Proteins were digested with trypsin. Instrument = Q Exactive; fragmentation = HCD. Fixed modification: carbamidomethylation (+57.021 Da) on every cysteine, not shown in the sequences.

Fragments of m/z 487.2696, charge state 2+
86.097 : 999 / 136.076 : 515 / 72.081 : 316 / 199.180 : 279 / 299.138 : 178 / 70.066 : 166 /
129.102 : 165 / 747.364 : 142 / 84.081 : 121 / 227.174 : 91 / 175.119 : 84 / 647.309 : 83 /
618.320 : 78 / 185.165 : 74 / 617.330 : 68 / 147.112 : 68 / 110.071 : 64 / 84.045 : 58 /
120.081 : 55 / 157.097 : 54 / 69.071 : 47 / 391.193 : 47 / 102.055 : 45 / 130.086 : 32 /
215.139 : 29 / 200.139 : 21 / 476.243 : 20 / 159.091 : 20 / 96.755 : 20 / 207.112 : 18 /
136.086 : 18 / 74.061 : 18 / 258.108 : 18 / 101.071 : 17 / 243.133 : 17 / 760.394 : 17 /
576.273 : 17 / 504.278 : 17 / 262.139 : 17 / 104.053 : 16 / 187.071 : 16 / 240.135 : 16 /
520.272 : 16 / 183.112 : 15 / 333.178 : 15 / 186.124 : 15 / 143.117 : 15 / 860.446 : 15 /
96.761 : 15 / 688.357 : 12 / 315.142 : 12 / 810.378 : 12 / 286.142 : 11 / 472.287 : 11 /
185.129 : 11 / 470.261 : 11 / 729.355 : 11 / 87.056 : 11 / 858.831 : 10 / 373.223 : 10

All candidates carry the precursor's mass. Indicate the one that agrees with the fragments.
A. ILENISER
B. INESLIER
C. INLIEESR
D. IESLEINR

Answer: A
b and y ions matched in the spectrum: 8 for A, 2 for B, 3 for C and 3 for D.

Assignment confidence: 99%
Marked peaks:
Imm-E-H2O: 84.045
Imm-L/I: 86.097
Imm-N: 87.056
Imm-E: 102.055
y1: 175.119
a2: 199.180
internal LE-CO: 215.139
b2: 227.174
internal LE: 243.133
y3: 391.193
b4: 470.261
y4: 504.278
y5: 618.320
y6-H2O: 729.355
y6: 747.364
y7: 860.446